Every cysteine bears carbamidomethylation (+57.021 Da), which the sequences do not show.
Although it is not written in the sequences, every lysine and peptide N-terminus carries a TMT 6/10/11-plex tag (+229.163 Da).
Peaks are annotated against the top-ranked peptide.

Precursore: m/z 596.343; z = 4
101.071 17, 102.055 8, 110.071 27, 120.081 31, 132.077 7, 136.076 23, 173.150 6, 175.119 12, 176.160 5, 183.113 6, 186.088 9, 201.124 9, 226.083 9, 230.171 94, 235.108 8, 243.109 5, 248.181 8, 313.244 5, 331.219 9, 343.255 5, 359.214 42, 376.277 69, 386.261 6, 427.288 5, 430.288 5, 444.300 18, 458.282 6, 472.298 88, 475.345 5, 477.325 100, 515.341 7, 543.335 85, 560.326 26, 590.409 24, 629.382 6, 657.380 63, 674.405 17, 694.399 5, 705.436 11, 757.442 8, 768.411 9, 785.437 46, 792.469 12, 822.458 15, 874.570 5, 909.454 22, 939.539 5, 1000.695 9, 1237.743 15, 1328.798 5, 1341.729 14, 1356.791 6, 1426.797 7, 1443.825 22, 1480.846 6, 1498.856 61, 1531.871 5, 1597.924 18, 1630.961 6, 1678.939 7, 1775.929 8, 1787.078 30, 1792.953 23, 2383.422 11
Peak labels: 376.277 (y(1) +K) | 477.325 (y(2) +T) | 590.409 (y(3) +I) | 705.436 (y(4) +D) | 792.469 (y(5) +S) | 939.539 (y(6) +F) | 1498.856 (y(9) +SKD) | 1597.924 (y(10) +V) | 359.214 (b(1) +E) | 472.298 (b(2) +L) | 543.335 (b(3) +A) | 657.380 (b(4) +N) | 785.437 (b(5) +Q) | 1328.798 (b(8) +VSK) | 1443.825 (b(9) +D) | 1792.953 (b(12) +FSD) | 1480.846 (y(9)-H2O) | 768.411 (b(5)-NH3) | 1426.797 (b(9)-NH3) | 1775.929 (b(12)-NH3) | 331.219 (a(1)) | 444.300 (a(2)) | 515.341 (a(3)) | 629.382 (a(4)) | 757.442 (a(5)) | 186.088 (int(AN)) | 235.108 (int(FS)) | 243.109 (int(NQ)) | 560.326 (int(SKD)) | 101.071 (Imm-Q) | 102.055 (Imm-E) | 120.081 (Imm-F) | 230.171 (whole tag)
Leading candidate: ELANQVSKDFSDITK 99%
Modified residues: only the fixed ones
Chemical formula: C97[13C]12H179N22[15N]3O33
Explained intensity: 75%
Bond coverage: 13 of 14

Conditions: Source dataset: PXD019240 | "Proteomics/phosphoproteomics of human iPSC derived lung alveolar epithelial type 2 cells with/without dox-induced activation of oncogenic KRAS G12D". The sample was taken from Homo sapiens. Sample conditions: strain: iPSC line with NKX2-1 GFP and SFTPC tdTomato reporters; material: iPSC-derived alveolar epithelial type 2 cells; genotype: doxycycline-inducible KRAS G12D in AAVS1; extract: whole proteome; tmt mix: doxycycline vs vehicle. The protease used was trypsin. Instrument | Q Exactive HF-X. Fragments with a clear isotope pattern were recalculated as singly charged ions.